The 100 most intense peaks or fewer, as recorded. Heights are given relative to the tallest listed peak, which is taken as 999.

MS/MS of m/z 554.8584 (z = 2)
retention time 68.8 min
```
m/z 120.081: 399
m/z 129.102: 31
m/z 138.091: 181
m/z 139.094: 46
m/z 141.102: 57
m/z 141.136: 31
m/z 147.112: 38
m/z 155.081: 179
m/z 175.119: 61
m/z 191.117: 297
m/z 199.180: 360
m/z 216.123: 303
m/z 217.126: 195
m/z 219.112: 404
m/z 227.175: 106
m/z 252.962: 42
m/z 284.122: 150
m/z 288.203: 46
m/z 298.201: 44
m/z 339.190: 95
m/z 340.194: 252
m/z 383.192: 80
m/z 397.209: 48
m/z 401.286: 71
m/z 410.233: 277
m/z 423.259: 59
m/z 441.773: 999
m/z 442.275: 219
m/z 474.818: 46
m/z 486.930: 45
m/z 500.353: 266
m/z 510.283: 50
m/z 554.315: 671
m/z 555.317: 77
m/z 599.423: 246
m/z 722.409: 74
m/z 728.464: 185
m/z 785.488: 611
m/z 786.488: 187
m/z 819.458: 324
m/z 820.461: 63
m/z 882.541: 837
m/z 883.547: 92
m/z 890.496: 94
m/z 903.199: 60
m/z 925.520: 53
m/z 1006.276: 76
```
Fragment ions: y1 = 175.119; y2 = 288.203; y3 = 401.286; y4 = 500.353; y5 = 599.423; y6 = 728.464; y7 = 785.488; y8 = 882.541; y8^2 = 441.773; b2 = 227.175; a2 = 199.180; internal PG = 155.081; internal PGE = 284.122; internal PGEV = 383.192; internal LPGE = 397.209; y8^2 isotope = 442.275; y7 isotope = 786.488; y8 isotope = 883.547
Hits:
1. ILPGEVVLIR (prob. 0.99)
Elemental formula: C52H93N13O13; Calculated mass: 1107.7016 Da; Share of listed intensity explained: 52%; Bond coverage: 8 of 9; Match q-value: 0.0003; Organism: Candidatus Thiodictyon; Order not fixed by the main ion series: none

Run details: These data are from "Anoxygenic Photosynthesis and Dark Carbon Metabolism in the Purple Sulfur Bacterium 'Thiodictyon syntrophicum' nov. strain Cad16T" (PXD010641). Derived from Candidatus Thiodictyon syntrophicum str. Cad16. The sample: strain: Cad16T; genome: GCA_002813775.1; material: cells from in situ dialysis bag culture; medium: autotrophic Pfennig's medium II; setting: Lake Cadagno chemocline, in situ. For digestion, trypsin was used. Fragment spectra were generated by HCD and measured on Q Exactive.